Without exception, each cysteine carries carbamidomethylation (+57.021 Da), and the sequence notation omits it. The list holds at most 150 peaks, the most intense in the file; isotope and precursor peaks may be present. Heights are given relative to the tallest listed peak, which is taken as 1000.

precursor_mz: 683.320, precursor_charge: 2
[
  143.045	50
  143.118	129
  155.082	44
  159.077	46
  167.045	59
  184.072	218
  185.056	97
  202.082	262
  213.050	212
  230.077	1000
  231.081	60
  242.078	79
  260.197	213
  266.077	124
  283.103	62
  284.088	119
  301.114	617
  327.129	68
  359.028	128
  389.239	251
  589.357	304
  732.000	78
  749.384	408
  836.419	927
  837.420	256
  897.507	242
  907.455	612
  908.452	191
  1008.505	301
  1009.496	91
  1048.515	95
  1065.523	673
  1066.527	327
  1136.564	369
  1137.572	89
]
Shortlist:
1. NDAGTASCSIELK - confident
PTMs: only the fixed ones
Backbone bonds with an ion: 9 of 12
Protein: Titin (Ttn, A2ASS6)
Species: Mus musculus
Neutral mass: 1364.625 Da
Matched peaks:
159.077: internal-GT
202.082: a(2)
213.050: b(2)-NH3
230.077: b(2)
231.081: b(2) iso1
260.197: y(2)
283.103: b(3)-H2O
284.088: b(3)-NH3
301.114: b(3)
389.239: y(3)
589.357: y(5)
749.384: y(6)
836.419: y(7)
837.420: y(7) iso1
907.455: y(8)
908.452: y(8) iso1
1008.505: y(9)
1065.523: y(10)
1066.527: y(10) iso1
1136.564: y(11)
1137.572: y(11) iso1

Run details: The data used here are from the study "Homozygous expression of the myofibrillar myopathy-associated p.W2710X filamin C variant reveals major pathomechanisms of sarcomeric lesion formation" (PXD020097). The analysed material came from Mus musculus. Laser microdissection of type I and II soleus fiber sarcoplasm; formic acid lysis, reduction/alkylation, tryptic digestion; ~200 ng peptides on UltiMate 3000 nano LC coupled to Q Exactive, label-free DDA; Mascot search, spectral counting. Sample details: material: soleus muscle fiber sarcoplasm, laser-microdissected; extract: tryptic digest. Peptides were produced with trypsin as the protease. Instrument used: Q Exactive.